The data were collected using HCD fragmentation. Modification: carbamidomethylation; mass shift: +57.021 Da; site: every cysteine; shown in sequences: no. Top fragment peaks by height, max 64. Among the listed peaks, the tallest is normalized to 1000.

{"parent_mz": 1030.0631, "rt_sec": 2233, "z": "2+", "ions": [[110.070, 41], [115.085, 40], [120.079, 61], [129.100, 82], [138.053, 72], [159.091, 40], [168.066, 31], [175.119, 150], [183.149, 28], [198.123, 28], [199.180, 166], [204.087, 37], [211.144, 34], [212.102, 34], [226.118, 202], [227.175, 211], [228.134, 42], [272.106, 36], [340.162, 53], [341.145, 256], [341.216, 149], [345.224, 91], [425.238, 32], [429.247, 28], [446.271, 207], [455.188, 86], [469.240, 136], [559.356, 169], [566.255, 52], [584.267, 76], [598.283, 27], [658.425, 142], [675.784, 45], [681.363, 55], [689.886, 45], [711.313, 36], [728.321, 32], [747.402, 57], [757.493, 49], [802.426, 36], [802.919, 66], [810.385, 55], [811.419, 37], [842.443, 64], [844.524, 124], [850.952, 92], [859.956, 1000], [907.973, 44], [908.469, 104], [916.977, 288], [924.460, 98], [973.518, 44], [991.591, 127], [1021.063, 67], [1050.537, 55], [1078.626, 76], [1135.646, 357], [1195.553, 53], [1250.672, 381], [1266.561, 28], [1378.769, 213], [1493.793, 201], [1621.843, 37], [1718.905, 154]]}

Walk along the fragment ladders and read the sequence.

With a charge of 2+, the precursor at m/z 1030.0631 amounts to 2058.112 Da as a neutral molecule.

y ions in order from the C-terminus, measured from water plus a proton (19.018):
y1 175.119: +156.101 = R
y3 345.224: +170.105 = perhaps A + V, or G + L/I (order unknown)
y4 446.271: +101.047 = T
y5 559.356: +113.085 = L/I
y6 658.425: +99.069 = V
y7 757.493: +99.068 = V
y8 844.524: +87.031 = S
y9 991.591: +147.067 = F
y10 1078.626: +87.035 = S
y11 1135.646: +57.020 = G
y12 1250.672: +115.026 = D
y13 1378.769: +128.097 = K
y14 1493.793: +115.024 = D
y15 1621.843: +128.050 = Q
y16 1718.905: +97.062 = P
Remaining mass between the last y ion and MH+: 340.21 = an unread stretch

b ladder (N-terminus first), start = proton (1.007):
b2 227.175: +226.168 = a mass that would fit L/I + L/I
b3 341.216: +114.041 = N

From these steps alone: {226.168}NPQDKDGSFSVVLT{170.105}R. Leu and Ile weigh the same, so both are written L.

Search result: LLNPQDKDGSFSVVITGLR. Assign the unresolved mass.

226.168 Da is LL, whose residues add up to 226.168.
170.105 Da is GL, whose residues add up to 170.106.
The peptide's calculated mass is 2058.111 Da.

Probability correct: 0.99
Marked peaks: 859.956 (y16++), 1250.672 (y12), 1135.646 (y11), 916.977 (y17++), 341.145 (int PQD), 1378.769 (y13), 227.175 (b2), 446.271 (y4), 226.118 (int PQ), 1493.793 (y14), 559.356 (y5), 199.180 (a2), 1718.905 (y16), 175.119 (y1), 341.216 (b3), 658.425 (y6), 469.240 (int PQDK), 991.591 (y9), 844.524 (y8), 908.469 (y17-NH3++), 850.952 (y16-H2O++), 345.224 (y3), 455.188 (int NPQD), 584.267 (int PQDKD), 1078.626 (y10), 1021.063 (precursor-H2O++), 802.919 (y15-NH3++), 120.079 (F immonium), 747.402 (y14++), 340.162 (int NPQ), 757.493 (y7), 689.886 (y13++), 973.518 (y18++), 907.973 (y17-H2O++), 228.134 (int LN), 1621.843 (y15), 802.426 (y15-H2O++), 212.102 (int NP), 198.123 (int PQ-CO), 429.247 (y4-NH3)